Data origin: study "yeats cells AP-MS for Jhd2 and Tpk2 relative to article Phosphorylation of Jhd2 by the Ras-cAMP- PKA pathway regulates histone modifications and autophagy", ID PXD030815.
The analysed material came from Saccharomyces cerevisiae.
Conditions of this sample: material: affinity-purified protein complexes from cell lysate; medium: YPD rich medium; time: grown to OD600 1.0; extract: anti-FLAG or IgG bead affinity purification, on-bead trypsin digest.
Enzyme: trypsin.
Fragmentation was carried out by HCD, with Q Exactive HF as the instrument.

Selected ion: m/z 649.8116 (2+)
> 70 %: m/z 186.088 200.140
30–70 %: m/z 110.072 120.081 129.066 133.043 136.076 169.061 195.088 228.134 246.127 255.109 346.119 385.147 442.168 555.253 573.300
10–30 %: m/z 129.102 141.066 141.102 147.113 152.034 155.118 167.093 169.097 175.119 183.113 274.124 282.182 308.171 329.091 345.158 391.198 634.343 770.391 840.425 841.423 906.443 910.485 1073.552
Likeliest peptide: GQC(cam)LATLLGHND (confidence 0.99)
PTMs: carbamidomethylation on C3
Molecular formula: C53H87N17O19S
Matched intensity: 38%
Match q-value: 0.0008
Protein match: Small ribosomal subunit protein RACK1 (ASC1, P38011)
Position in protein: 138-149
Residues the ladder does not order: G1-Q2, A5-L7, H10-D12
Identified fragments: 110.07 immonium H | 133.04 immonium C(cam) | 169.06 b2-NH3 | 186.09 b2 | 308.17 int LGH | 329.09 b3-NH3 | 345.16 int C(cam)LA | 346.12 b3 | 385.15 y3 | 442.17 y4 | 555.25 y5 | 840.43 y8